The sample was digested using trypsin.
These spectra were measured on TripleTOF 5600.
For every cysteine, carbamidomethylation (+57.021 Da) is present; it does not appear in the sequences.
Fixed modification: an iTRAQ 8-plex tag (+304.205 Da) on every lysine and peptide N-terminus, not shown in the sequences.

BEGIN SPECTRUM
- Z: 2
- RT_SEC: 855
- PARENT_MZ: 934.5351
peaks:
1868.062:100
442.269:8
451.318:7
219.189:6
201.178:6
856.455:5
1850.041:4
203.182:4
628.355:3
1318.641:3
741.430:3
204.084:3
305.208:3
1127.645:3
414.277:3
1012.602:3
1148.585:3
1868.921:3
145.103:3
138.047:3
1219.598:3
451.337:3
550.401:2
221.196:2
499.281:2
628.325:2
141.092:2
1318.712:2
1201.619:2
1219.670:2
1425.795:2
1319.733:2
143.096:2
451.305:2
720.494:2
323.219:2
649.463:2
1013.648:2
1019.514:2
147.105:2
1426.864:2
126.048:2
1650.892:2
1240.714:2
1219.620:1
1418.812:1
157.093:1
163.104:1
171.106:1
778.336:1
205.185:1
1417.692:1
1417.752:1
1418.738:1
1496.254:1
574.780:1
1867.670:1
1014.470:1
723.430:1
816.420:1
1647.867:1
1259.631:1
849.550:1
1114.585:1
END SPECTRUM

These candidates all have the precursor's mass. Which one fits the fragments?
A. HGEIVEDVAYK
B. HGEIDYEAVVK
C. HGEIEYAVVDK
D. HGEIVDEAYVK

Candidate B. Looking at matched b and y ions, we get 7 for A, 16 for B, 7 for C and 8 for D.

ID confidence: 99%
Peaks accounted for:
y1	451.318
y3	649.463
y4	720.494
y5	849.550
y6	1012.602
y7	1127.645
y8	1240.714
b1	442.269
b3	628.325
b4	741.430
b5	856.455
b6	1019.514
b7(2+)	574.780
b8	1219.598
b9	1318.641
b10	1417.752
a1	414.277